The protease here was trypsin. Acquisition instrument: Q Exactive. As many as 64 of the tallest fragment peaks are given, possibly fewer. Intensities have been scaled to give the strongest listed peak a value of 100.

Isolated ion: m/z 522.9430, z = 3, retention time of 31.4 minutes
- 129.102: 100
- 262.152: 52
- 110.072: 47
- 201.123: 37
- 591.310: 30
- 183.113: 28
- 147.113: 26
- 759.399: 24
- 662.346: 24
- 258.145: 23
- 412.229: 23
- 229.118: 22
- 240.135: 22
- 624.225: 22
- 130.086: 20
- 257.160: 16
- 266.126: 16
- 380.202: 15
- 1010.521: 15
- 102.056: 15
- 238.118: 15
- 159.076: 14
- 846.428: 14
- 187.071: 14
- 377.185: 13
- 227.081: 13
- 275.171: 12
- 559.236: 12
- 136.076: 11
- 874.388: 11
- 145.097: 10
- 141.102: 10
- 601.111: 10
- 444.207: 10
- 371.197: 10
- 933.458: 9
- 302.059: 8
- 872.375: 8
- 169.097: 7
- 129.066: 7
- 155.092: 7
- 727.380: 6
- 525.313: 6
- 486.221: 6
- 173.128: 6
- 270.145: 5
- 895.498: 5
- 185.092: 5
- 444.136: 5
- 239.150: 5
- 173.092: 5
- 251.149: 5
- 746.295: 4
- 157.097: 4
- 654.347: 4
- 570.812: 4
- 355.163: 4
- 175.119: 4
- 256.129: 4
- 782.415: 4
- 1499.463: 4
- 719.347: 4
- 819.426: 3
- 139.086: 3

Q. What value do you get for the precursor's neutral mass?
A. 1565.807 Da = 3 × (m/z − 1.00728).

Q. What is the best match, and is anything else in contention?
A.
1. IDAEKDIQEIHQK, probability 99%

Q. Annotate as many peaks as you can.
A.
m/z 147.113: y1
m/z 275.171: y2
m/z 412.229: y3
m/z 525.313: y4
m/z 782.415: y6
m/z 895.498: y7
m/z 1010.521: y8
m/z 229.118: b2
m/z 129.102: y1-H2O
m/z 130.086: y1-NH3
m/z 257.160: y2-H2O
m/z 258.145: y2-NH3
m/z 270.145: b5-H2O 2+
m/z 201.123: a2
m/z 444.207: internal DAEK
m/z 486.221: internal DIQE
m/z 102.056: E immonium
m/z 110.072: H immonium

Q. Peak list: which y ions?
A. y1, y2, y3, y4, y6, y7 and y8.

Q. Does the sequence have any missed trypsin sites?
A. Missed after K5; count 1.

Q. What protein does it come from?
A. Thymidylate kinase (tmk, A0A0B7GSY6, Treponema phagedenis), residues 191 to 203.